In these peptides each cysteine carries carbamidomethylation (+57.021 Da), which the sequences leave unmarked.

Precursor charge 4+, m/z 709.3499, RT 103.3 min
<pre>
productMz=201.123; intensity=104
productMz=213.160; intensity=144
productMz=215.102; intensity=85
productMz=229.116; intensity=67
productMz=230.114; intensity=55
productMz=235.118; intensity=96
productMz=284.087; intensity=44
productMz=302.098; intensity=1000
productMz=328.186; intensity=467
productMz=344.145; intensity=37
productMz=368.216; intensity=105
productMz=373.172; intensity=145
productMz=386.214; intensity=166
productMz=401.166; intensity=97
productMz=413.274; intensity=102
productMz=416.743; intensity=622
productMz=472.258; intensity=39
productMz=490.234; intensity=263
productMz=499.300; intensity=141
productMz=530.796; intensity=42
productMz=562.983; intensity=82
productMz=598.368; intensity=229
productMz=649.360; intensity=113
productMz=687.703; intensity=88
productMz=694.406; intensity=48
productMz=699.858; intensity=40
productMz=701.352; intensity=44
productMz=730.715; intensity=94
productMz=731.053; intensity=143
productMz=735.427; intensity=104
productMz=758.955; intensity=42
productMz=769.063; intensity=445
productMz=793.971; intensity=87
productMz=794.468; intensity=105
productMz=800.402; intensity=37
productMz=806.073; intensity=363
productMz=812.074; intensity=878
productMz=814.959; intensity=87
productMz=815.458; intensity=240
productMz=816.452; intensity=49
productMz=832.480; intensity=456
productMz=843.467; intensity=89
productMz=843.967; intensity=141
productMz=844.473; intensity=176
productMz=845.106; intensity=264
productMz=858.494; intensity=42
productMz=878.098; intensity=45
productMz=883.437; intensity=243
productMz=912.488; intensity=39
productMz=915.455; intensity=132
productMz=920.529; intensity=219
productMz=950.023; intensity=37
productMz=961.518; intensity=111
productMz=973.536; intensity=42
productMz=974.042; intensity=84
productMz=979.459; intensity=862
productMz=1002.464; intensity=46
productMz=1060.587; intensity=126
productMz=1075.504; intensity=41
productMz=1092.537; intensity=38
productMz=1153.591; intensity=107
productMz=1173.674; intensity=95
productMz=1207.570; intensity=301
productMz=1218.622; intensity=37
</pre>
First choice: DADVEDEDTEEAKTLIVEPHVIPNR (high, 99%)
Modified residues: none
Chemical formula: C120H192N32O47
Backbone bonds with an ion: 18 of 24
Protein match: RNA helicase aquarius (AQR, O60306)
Protein positions: 763-787
Measured neutral mass: 2833.370 Da
Labelled peaks: int. VE-CO (201.123); int. IV (213.160); int. DV (215.102); int. VE (229.116); int. PH (235.118); b3-H2O (284.087); b3 (302.098); int. DVE (344.145); y6^2 (368.216); a4 (373.172); y3 (386.214); b4 (401.166); y7^2 (416.743); y8-H2O^2 (472.258); y4 (499.300); y9^2 (530.796); y5 (598.368); y17^3 (649.360); y18^3 (687.703); y12^2 (694.406); y19^3 (730.715); y19^3 iso1 (731.053); y6 (735.427); y20^3 (769.063); y14^2 (793.971); y14^2 iso1 (794.468); y21^3 (812.074); y7-NH3 (815.458); y7 (832.480); y22^3 (845.106); y15^2 (858.494); y23^3 (883.437); y8 (961.518); y17^2 (973.536); y17^2 iso1 (974.042); y9 (1060.587); y10 (1173.674)

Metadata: This one is from Homo sapiens. Conditions of this sample: strain: HEK293T; material: cells. The proteins had been digested by trypsin. Fragmentation used: HCD.